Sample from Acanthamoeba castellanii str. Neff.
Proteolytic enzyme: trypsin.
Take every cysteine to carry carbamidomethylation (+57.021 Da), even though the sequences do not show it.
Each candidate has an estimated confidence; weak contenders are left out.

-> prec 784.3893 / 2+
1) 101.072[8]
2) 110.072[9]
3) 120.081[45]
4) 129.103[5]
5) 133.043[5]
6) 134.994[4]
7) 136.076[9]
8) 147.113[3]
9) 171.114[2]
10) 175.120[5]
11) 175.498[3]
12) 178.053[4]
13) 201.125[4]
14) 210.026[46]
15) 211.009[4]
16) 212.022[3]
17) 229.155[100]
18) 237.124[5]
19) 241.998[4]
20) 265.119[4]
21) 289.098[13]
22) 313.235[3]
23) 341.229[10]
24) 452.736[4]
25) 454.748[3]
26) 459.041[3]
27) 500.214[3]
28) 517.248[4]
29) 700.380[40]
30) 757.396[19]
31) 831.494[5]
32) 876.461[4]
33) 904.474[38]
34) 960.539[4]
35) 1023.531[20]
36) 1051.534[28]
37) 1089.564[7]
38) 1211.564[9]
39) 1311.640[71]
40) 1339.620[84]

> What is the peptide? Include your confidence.
RLAPFN(deam)GFFCQPL
Match confidence: high

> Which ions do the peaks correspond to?
y2 = 229.155 | y4 = 517.248 | b3 = 341.229 | b6 = 700.380 | b7 = 757.396 | b8 = 904.474 | b8 2+ = 452.736 | b9 = 1051.534 | b10 = 1211.564 | b11 = 1339.620 | y4-NH3 = 500.214 | a3 = 313.235 | internal CQ = 289.098 | Q immonium = 101.072 | F immonium = 120.081 | C(cam) immonium = 133.043

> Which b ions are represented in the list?
b3, b6, b7, b8, b9, b10 and b11.

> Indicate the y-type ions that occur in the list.
y2 and y4.

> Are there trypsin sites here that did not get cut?
1; cleavage was missed after R1.